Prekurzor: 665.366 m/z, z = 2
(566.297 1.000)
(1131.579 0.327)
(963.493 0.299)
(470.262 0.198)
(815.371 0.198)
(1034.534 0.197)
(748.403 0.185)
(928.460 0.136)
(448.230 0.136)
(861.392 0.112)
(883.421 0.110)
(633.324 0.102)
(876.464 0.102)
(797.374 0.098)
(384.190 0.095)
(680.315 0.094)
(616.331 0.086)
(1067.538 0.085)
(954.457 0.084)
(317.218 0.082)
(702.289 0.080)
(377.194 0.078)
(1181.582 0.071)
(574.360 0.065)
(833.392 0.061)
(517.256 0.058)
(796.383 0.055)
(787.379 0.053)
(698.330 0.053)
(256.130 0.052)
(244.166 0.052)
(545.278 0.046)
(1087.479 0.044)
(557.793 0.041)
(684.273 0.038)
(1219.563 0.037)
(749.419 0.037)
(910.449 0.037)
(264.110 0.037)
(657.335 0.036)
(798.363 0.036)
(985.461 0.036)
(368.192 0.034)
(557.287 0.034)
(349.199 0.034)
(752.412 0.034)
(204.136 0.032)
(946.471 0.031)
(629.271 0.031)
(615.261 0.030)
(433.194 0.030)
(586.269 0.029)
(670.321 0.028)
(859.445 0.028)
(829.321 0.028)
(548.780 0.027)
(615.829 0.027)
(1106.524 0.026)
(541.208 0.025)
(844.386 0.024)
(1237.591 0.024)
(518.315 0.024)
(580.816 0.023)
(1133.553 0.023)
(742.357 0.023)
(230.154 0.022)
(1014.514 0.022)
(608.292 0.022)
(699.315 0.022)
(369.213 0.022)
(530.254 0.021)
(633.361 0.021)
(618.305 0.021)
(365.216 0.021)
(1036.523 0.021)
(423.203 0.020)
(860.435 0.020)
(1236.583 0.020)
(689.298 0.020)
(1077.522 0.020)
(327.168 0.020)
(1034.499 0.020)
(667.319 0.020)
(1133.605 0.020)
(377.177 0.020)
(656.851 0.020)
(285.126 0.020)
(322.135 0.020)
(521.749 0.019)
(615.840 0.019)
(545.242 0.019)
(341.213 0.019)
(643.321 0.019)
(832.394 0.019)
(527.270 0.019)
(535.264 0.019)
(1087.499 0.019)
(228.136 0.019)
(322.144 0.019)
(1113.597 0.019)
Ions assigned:
y2+ +GK	204.136
y3+ +I	317.218
y6+ +GSL	574.360
y7+ +C(+71.04)	748.403
y8+ +Q	876.464
y9+ +S	963.493
y10+ +A	1034.534
y11+ +P	1131.579
y11++	566.297
y12++ +V	615.829
y8-NH3+	859.445
y9-NH3+	946.471
y11-H2O++	557.287
precursor-NH3++	656.851
int(PAS)	256.130
int(PASQ)	384.190
int(PASQC(+71.04)G)	615.261
y11-H2O++ iso1	557.793
Peptide: VVPASQC(+71.04)GSLIGK, high
Molecular formula: C57H100N16O18S; Monoisotopic mass: 1328.7122 Da; Matched intensity: 43%; Cleavages seen: 9 of 12; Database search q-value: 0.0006; Precursor neutral mass: 1328.717 Da

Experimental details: In terms of species, the sample is from Homo sapiens. Conditions of this sample: material: cerebral cortex; clinical group: Alzheimer disease; extract: sarkosyl-insoluble fraction. The protease here was trypsin. Spectrometer: timsTOF Pro.